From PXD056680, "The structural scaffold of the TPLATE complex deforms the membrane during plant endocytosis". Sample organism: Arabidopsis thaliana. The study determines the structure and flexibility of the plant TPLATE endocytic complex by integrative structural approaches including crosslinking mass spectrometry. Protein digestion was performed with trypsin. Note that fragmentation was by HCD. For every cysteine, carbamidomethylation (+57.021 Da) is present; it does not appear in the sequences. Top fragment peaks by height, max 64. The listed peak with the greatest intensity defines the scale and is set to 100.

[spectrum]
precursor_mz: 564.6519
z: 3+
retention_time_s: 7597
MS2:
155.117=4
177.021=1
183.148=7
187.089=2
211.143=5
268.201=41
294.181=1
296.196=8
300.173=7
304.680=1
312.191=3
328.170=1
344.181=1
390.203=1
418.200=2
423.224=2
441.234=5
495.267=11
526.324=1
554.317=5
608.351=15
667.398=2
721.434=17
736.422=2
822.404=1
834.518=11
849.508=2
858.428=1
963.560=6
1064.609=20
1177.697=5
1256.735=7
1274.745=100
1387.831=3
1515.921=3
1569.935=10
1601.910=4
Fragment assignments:
y6	721.434
y5	608.351
y8	963.560
y2	294.181
y5++	304.680
Match: KQMDILIELKDAFK
Probability correct: 90%
Modifications: none; Formula: C77H130N18O22S; Mass error: +0.6 ppm; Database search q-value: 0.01; Measured neutral mass: 1690.934 Da; Residues whose order the peaks leave open: K1-L6, I7-E8, K10-A12, F13-K14